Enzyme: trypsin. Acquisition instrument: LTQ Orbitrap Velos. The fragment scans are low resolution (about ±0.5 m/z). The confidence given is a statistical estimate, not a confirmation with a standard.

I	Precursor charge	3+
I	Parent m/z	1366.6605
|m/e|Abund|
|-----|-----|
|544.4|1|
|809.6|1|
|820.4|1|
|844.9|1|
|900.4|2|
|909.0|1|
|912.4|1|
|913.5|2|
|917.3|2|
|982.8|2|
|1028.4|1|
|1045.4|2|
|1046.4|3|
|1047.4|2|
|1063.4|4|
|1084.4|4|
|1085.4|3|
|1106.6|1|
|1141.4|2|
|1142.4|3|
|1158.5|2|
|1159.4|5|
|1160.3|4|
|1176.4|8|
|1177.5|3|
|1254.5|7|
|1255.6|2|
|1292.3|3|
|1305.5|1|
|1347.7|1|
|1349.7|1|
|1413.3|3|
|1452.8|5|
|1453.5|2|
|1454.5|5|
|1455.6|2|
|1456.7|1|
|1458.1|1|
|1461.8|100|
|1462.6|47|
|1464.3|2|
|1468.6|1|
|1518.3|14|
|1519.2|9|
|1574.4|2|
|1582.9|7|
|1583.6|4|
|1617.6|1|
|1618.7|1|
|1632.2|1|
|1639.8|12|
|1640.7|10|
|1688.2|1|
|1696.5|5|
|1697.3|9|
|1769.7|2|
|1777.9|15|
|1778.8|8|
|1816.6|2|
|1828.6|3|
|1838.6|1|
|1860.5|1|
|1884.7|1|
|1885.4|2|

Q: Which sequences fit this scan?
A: SGNADVYLNEIPGGQYTNLQFQAYSLGLGDFFEDVKK
Confidence: high, 99%
Also possible: -

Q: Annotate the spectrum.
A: 1461.8 = y26^2+ | 1777.9 = y31^2+ | 1518.3 = y27^2+ | 1639.8 = y29^2+ | 1176.4 = b11 | 1582.9 = y28^2+ | 1254.5 = y11 | 1696.5 = y30^2+ | 1454.5 = y13 | 1452.8 = y26-18^2+ | 1159.4 = b11-17 | 1160.3 = b11-17 iso1 | 1084.4 = y9 | 1063.4 = b10 | 1292.3 = y22^2+ | 1177.5 = b11 iso1 | 1413.3 = y25^2+ | 1085.4 = y9 iso1 | 1045.4 = b10-18 | 1455.6 = y13 iso1 | 917.3 = b9-17

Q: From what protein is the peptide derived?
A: Pyruvate carboxylase (BEMITA_LOCUS11534, A0A7S5HG27), residues 869 to 905.

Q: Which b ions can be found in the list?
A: b10 and b11.

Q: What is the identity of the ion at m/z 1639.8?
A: It is y29^2+ at m/z 1639.8: the last 29 residues (NEIPGGQYTNLQFQAYSLGLGDFFEDVKK), charge 2+.